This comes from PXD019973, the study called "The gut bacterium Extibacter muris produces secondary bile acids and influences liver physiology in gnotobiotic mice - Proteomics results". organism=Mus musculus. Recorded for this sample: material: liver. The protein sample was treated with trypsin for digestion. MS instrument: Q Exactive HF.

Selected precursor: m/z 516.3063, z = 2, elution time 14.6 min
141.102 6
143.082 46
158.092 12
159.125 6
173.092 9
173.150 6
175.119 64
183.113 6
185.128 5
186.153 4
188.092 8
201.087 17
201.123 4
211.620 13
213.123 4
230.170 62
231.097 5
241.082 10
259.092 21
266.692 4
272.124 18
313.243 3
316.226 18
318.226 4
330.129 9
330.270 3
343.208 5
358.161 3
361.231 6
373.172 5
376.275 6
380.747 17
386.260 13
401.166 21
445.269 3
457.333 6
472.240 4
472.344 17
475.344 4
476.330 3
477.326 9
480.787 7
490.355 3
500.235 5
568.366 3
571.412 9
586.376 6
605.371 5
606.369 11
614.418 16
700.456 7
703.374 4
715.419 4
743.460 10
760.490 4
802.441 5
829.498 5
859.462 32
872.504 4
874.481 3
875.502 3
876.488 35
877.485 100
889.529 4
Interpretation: AAEEVK(+229.16)R
Assignment confidence: 98%
Next best: none in contention
PTMs: a TMT 6/10/11-plex tag on K6
Molecular formula: C41[13C]4H79N12[15N]O14
Precursor mass error: +0.6 ppm
Bonds covered: 6 of 6
Protein: Acyl-CoA-binding protein (Dbi, P31786)
Organism: Mus musculus
Measured neutral mass: 1030.598 Da
Residues the ladder does not order: none
Fragment assignments:
| m/z | ion |
|---|---|
| 175.119 | y1 |
| 230.170 | intact tag |
| 143.082 | b2 |
| 401.166 | b4 |
| 272.124 | b3 |
| 380.747 | y4 2+ |
| 614.418 | y3-NH3 |
| 158.092 | y1-NH3 |
| 743.460 | y4-NH3 |
| 330.129 | int AEE |
| 480.787 | y6 2+ |
| 586.376 | int EVK(+229.16) |
| 500.235 | b5 |
| 373.172 | a4 |
| 889.529 | y5 |
| 872.504 | y5-NH3 |
| 715.419 | int EEVK(+229.16) |
| 472.240 | a5 |
| 760.490 | y4 |
| 445.269 | y5 2+ |
| 358.161 | int EEV |
| 568.366 | int EVK(+229.16)-H2O |